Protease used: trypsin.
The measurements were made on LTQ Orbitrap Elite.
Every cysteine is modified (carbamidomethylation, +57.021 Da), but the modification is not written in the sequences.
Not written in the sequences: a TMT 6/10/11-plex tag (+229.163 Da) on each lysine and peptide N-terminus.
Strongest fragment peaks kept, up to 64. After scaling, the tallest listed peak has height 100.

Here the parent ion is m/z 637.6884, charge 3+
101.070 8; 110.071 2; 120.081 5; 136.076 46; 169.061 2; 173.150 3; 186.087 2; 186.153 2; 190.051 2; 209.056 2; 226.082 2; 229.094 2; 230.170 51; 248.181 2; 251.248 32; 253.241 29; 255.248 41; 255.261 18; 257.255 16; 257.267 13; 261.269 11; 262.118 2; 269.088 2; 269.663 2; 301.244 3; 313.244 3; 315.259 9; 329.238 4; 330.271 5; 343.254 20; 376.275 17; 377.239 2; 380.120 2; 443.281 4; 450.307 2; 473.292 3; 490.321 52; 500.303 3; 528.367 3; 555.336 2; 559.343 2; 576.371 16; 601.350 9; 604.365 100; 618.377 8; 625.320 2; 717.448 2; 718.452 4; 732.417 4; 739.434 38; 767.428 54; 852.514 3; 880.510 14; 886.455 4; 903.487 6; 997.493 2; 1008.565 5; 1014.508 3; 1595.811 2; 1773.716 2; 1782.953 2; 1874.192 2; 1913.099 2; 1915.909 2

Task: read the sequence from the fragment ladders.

From precursor m/z 637.6884 and charge 3+, the neutral mass comes to 1910.043 Da.

In the y series, reading runs from the C-terminus and begins at water plus a proton (19.018):
y1 376.275: +357.257 = K(+229.16)
y3 618.377: +242.102 = a gap consistent with N + Q
y4 732.417: +114.040 = N
y6 903.487: +171.070 = a gap consistent with G + N
From the final y ion to the full peptide (MH+): 1007.56 = an unread stretch

For the b series, read from the N-terminus and start from a proton (1.007):
b1 343.254: +342.247 = L/I with the terminal +229.16
b2 490.321: +147.067 = F
b3 604.365: +114.044 = N
b4 767.428: +163.063 = Y
b5 880.510: +113.082 = L/I
b6 1008.565: +128.055 = Q

Result: LFNYLQ(171.070 Da)N(242.102 Da)K, incomplete where a mass is shown. Mass does not tell L from I, so L stands for either.

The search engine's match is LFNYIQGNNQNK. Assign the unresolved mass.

171.070: GN, 171.064 by calculation
242.102: QN, 242.102 by calculation
Total: 1910.042 Da calculated, 1910.043 Da from the precursor.

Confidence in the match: 0.99
Assignments: 101.070 [immonium Q] | 120.081 [immonium F] | 136.076 [immonium Y] | 186.087 [internal QG] | 229.094 [internal NN] | 230.170 [cleaved tag] | 262.118 [internal FN] | 315.259 [a1] | 343.254 [b1] | 376.275 [y1] | 473.292 [y2-NH3] | 490.321 [b2] | 576.371 [a3] | 601.350 [y3-NH3] | 604.365 [b3] | 618.377 [y3] | 732.417 [y4] | 739.434 [a4] | 767.428 [b4] | 852.514 [a5] | 880.510 [b5] | 886.455 [y6-NH3] | 903.487 [y6] | 1008.565 [b6] | 1014.508 [y7-NH3]